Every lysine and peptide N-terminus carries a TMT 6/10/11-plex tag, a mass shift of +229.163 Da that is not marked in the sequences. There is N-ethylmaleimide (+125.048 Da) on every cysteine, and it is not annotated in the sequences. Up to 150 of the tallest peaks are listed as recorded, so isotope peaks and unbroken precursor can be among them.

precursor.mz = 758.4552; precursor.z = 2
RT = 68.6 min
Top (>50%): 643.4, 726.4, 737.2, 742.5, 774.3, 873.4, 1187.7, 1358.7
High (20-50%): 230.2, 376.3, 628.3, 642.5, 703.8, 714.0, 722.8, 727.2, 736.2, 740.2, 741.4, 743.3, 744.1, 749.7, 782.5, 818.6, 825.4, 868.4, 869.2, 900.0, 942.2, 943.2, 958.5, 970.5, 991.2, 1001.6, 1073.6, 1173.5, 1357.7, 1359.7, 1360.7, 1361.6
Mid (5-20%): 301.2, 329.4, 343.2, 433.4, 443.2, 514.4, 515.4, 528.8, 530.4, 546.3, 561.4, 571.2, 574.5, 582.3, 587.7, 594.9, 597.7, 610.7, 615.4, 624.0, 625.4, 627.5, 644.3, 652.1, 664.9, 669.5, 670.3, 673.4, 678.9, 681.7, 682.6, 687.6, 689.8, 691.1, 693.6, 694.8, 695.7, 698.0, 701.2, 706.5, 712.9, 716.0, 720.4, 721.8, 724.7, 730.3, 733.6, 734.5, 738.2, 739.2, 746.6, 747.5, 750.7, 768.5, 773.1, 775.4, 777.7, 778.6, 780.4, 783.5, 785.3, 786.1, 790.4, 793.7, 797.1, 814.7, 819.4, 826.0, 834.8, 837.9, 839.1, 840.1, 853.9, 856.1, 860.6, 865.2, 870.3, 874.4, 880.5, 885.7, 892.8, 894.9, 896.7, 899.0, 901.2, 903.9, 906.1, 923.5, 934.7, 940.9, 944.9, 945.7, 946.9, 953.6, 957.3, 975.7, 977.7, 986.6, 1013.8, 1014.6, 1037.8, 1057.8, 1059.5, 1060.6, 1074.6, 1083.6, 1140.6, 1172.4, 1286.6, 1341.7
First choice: VNSLVCLGK [firm]
PTMs: only the fixed ones
Molecular formula: C62[13C]8H120N14[15N]2O18S
Theoretical neutral mass: 1514.8896 Da
Cleavages seen: 8 of 8
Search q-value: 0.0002
Stretches of unproven order: none
Ion assignments:
- y1, 376.3
- y2, 433.4
- y3, 546.3
- y4, 774.3
- y5, 873.4
- y6, 986.6
- y7, 1073.6
- y8, 1187.7
- b2, 443.2
- b3, 530.4
- b4, 643.4
- b5, 742.5
- b6, 970.5
- b7, 1083.6
- b8, 1140.6
- a1, 301.2
- p-H2O++, 749.7
- b4 M+1, 644.3
- b5 M+1, 743.3
- y4 M+1, 775.4
- y5 M+1, 874.4
- y7 M+1, 1074.6

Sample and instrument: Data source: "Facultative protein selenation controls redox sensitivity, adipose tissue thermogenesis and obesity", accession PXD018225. Species of origin: Mus musculus. The study developed a mass spectrometric method to detect selenium incorporated into proteins in place of sulfur, focusing on thermogenic adipose tissue in mice. It examined facultative selenocysteine incorporation at cysteine sites such as UCP1 C253 and the effect of dietary selenium supplementation. The protein sample was treated with trypsin for digestion. Spectra were recorded on LTQ Orbitrap Velos using CID fragmentation. MS2 resolution: low (0.5 m/z tolerance).